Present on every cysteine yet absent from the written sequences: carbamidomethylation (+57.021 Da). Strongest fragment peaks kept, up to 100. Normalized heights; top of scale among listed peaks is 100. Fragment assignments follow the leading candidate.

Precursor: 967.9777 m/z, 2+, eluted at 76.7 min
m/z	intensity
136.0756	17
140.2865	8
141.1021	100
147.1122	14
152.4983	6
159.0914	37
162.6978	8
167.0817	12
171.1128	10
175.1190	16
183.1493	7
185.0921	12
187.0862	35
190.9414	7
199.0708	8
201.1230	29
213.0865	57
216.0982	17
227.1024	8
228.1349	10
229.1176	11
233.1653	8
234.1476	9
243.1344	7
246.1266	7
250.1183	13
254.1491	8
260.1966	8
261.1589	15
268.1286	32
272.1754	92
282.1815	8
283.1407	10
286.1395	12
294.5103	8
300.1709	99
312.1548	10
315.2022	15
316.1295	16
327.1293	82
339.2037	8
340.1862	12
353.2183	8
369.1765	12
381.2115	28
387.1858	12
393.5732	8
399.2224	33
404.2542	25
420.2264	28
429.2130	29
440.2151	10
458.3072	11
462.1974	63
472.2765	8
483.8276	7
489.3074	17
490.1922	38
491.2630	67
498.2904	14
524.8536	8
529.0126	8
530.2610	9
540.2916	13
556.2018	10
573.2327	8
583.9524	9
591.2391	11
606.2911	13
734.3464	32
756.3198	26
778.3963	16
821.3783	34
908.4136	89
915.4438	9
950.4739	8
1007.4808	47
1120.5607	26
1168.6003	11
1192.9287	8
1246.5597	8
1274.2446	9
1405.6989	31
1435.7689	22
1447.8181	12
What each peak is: y1 +K (147.11), y2 +I (260.20), y3 +C (420.23), y4 +A (491.26), y5 +D (606.29), y7 +GA (734.35), y8 +S (821.38), y9 +S (908.41), y10 +V (1007.48), y11 +L (1120.56), y14 +PST (1405.70), b2 +LW (300.17), b3 +E (429.21), b4 +T (530.26), a2 (272.18), SGA internal (216.10), TPS-H2O internal (268.13), TPS internal (286.14), TPST internal (387.19), PSTL internal (399.22), PSTLV internal (498.29), imm(W) (159.09)
Best candidate: LWETPSTLVSSGADACIK
How sure: high, 99%
Runners-up: nothing close
PTMs: only the fixed ones; Formula: C84H135N21O29S; Precursor error: -2.4 ppm; Matched intensity: 43%; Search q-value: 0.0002; Species: Saccharomyces cerevisiae; Cleavage: one end was not made by the enzyme; Residues whose order the peaks leave open: L1-W2, P5-T7, G12-A13

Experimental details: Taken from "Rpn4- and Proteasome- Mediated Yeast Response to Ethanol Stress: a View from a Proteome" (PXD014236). The biological material was derived from Saccharomyces cerevisiae. Baker's yeast strains (wild type, RPN4 deletion, and reduced-proteasome PRE1 promoter mutant) were exposed briefly to ethanol. The proteomes were compared to see how the ubiquitin-proteasome system and Rpn4 shape the ethanol stress response. Sample details: medium: YPD. Proteins were cut into peptides with trypsin. The spectra were recorded on Q Exactive HF.